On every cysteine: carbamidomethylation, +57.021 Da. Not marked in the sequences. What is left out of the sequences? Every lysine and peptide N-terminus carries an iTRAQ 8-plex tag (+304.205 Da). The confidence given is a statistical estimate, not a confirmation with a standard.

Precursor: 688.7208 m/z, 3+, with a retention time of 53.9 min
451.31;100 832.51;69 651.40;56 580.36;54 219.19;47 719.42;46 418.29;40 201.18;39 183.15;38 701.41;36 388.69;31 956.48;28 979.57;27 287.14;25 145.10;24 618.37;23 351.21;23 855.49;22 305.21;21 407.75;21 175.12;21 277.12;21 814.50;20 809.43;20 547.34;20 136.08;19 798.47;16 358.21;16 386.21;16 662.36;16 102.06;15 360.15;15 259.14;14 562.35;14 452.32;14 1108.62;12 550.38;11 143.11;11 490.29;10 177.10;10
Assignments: 451.31 -> y1, 832.51 -> b5, 651.40 -> y3, 580.36 -> y2, 719.42 -> b4, 418.29 -> b1, 701.41 -> b4-H2O, 979.57 -> b6, 618.37 -> b3, 855.49 -> y5, 277.12 -> int(FE), 814.50 -> b5-H2O, 547.34 -> b2, 798.47 -> y4, 102.06 -> imm(E), 562.35 -> y2-H2O, 1108.62 -> b7
Best candidate: LEATLFETGFAEK (confidence 99%)
Modifications: only the fixed ones
Molecular formula: C81[13C]14H150N20[15N]2O28
Calculated mass: 2063.1400 Da
Share of listed intensity explained: 55%
Cleavages seen: 12 of 12
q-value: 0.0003
Protein match: Putative fatty aldehyde dehydrogenase-like (C7M84_006537, A0A423TET4)
Location: 57-69
Measured neutral mass: 2063.141 Da

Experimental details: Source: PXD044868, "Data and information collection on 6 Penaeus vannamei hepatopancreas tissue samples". Organism(s): Penaeus vannamei. The sample: material: hepatopancreas; treatment: white spot syndrome virus infection; time: 12 h post infection. The proteins were cleaved with trypsin. Measured on Q Exactive HF.